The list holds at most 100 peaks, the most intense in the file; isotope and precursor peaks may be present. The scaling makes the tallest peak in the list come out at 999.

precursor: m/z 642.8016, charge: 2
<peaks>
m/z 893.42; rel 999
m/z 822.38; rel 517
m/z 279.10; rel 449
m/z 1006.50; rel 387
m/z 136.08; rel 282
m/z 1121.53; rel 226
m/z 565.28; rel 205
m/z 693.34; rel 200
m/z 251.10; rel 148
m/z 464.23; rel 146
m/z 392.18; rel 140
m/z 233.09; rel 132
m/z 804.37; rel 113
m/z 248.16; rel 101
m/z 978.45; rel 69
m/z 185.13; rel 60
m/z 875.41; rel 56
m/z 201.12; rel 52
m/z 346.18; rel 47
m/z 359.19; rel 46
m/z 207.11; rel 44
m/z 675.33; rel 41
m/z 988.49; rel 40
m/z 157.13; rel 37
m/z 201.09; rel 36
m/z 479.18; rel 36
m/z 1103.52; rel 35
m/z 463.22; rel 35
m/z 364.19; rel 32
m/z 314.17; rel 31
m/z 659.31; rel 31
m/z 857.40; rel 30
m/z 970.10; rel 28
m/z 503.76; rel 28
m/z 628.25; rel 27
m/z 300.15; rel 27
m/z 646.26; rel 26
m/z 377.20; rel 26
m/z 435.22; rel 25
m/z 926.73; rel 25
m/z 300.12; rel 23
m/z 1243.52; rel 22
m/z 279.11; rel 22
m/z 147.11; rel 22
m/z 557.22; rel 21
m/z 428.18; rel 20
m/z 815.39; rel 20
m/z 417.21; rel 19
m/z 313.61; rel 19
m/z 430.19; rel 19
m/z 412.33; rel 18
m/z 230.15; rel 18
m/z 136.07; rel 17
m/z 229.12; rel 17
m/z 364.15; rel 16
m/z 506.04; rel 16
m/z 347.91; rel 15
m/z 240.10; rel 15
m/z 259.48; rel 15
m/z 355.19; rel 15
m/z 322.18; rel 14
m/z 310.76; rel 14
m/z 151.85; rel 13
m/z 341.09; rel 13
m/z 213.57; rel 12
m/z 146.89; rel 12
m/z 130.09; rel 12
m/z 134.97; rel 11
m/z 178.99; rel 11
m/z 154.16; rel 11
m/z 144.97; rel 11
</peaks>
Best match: YDIAEQTSETK
Confidence: 0.99
Mods: none; Theoretical neutral mass: 1283.5881 Da; Mass error: +0.4 ppm; From protein: ATP-dependent Clp protease ATP-binding subunit ClpC (clpC, Q99W78); Protein positions: 803-813; Species: Staphylococcus aureus; Order not shown by the fragments: none
What each peak is:
147.11: y1
248.16: y2
377.20: y3
464.23: y4
565.28: y5
693.34: y6
822.38: y7
893.42: y8
1006.50: y9
503.76: y9^2+
1121.53: y10
279.10: b2
392.18: b3
463.22: b4
130.09: y1-NH3
230.15: y2-H2O
359.19: y3-H2O
675.33: y6-H2O
804.37: y7-H2O
875.41: y8-H2O
988.49: y9-H2O
1103.52: y10-H2O
251.10: a2
364.19: a3
435.22: a4
157.13: internal IA-CO
185.13: internal IA
201.09: internal AE
201.12: internal DI-CO
229.12: internal DI
300.15: internal DIA
314.17: internal IAE
430.19: internal AEQT
136.08: Imm-Y

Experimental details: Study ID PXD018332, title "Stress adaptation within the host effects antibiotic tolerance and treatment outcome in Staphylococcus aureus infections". Species: Staphylococcus aureus. Sample conditions: extract: insoluble protein fraction, trypsin digest. Enzymatic digestion was performed using trypsin. Acquisition was done on Q Exactive.